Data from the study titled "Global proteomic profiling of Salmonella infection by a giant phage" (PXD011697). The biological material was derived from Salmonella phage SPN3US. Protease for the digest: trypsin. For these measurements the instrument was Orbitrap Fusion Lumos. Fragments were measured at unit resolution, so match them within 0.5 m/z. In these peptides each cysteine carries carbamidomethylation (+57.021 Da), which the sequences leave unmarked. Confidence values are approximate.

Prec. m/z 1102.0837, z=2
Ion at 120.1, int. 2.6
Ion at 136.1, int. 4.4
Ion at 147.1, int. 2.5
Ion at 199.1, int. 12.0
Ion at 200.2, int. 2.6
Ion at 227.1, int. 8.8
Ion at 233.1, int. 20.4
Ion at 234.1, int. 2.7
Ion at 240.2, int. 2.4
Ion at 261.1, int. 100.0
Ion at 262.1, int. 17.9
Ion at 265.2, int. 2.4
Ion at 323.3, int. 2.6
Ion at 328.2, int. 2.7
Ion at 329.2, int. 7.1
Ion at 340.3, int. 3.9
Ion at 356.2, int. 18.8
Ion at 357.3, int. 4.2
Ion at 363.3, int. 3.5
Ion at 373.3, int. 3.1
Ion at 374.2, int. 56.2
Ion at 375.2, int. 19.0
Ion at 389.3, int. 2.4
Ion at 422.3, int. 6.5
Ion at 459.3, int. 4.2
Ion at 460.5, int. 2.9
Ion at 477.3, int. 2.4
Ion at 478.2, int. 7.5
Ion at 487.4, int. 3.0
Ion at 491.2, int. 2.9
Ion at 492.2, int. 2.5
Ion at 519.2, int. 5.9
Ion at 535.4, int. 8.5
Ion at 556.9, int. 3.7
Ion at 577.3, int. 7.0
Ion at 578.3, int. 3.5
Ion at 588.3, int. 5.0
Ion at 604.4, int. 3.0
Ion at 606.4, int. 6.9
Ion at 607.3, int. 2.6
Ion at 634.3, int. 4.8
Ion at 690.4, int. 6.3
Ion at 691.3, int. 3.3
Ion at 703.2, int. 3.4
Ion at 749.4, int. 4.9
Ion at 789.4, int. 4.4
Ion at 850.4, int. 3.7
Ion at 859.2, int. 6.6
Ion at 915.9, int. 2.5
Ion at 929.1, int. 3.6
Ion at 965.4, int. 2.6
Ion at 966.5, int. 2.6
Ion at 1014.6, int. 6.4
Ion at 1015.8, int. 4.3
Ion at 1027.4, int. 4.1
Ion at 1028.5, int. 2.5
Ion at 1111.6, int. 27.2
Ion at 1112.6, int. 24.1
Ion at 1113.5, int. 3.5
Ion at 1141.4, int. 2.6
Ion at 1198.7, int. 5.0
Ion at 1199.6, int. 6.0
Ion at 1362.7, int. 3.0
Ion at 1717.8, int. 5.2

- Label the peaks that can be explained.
  147.1 is y(1) +K, 262.1 is y(2) +D, 363.3 is y(3) +T, 478.2 is y(4) +D, 577.3 is y(5) +V, 690.4 is y(6) +L, 789.4 is y(7) +V, 1014.6 is y(9) +PQ, 1111.6 is y(10) +P, 1198.7 is y(11) +S, 261.1 is b(2) +LF, 374.2 is b(3) +L, 487.4 is b(4) +I, 356.2 is b(3)-18, 233.1 is a(2), 459.3 is a(4), 120.1 is immonium F, 136.1 is immonium Y, 375.2 is b(3)+i, 578.3 is y(5)+i, 691.3 is y(6)+i, 1112.6 is y(10)+i

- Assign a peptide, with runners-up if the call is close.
  LFLIPEEYSPPQVLVDTDK
Assignment confidence: 99%

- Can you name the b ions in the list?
  b2, b3 and b4.

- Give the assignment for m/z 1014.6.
  Identity of m/z 1014.6: y(9) - the last 9 residues (PQVLVDTDK), charge 1+.